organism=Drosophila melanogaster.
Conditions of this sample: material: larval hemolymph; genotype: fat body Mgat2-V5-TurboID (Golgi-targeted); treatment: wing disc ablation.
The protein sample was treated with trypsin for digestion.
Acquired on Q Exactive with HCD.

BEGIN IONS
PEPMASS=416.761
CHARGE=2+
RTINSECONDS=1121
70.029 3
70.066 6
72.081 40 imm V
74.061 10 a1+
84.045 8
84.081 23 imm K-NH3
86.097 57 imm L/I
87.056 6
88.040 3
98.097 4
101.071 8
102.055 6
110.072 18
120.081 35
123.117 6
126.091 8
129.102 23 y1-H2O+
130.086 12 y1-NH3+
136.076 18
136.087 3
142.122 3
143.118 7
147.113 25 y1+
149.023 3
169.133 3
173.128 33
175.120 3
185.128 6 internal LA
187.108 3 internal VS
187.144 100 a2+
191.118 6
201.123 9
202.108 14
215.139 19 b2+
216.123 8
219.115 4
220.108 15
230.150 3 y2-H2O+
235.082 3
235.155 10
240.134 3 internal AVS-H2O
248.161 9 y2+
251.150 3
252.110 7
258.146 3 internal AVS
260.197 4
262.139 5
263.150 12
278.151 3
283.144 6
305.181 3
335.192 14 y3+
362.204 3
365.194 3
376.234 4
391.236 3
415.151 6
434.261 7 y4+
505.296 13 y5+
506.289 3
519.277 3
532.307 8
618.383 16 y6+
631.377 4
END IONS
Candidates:
1) TLLAVSTK - 0.99
Modifications: none; Formula: C37H69N9O12; Theoretical neutral mass: 831.5066 Da; Bond coverage: 6 of 7; Protein match: Hemolectin (Hml, Q9U5D0); Organism: Drosophila melanogaster; Precursor neutral mass: 831.507 Da; Stretches of unproven order: T1-L2